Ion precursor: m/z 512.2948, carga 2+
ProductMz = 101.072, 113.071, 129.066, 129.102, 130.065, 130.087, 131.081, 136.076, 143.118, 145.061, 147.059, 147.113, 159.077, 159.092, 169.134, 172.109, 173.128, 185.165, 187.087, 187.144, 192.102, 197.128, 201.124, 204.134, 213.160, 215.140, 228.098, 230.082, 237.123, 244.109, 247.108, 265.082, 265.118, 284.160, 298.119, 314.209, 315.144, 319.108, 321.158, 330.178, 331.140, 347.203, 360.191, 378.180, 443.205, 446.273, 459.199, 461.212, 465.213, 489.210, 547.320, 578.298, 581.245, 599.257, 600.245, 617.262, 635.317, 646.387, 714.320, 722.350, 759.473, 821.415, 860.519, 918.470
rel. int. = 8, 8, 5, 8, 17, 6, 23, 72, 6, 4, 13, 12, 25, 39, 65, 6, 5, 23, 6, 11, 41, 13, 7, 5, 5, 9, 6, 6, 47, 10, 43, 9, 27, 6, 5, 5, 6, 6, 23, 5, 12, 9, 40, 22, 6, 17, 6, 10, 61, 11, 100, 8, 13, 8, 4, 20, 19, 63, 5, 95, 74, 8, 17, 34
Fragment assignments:
y(3): 347.203
y(4): 446.273
y(5): 547.320
y(6): 646.387
y(7): 759.473
y(8): 860.519
b(2): 265.118
y(1)-NH3: 172.109
y(3)-NH3: 330.178
b(2)-H2O: 247.108
b(3)-H2O: 360.191
a(2): 237.123
internal TLV: 314.209
imm. Y: 136.076
Proposed sequence: YTLVTVSAR(+14.02)
Confidence: 0.90
Mods: methylation on R9; Molecular formula: C46H78N12O14; Monoisotopic mass: 1022.5760 Da; Bond coverage: 6 of 8; Neutral mass: 1022.575 Da; Residues whose order the peaks leave open: S7-R9

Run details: Organism: Bacillus subtilis subsp. subtilis str. 168. Conditions of this sample: strain: 168. Proteolytic enzyme: trypsin. Mass spectrometer used: Q Exactive.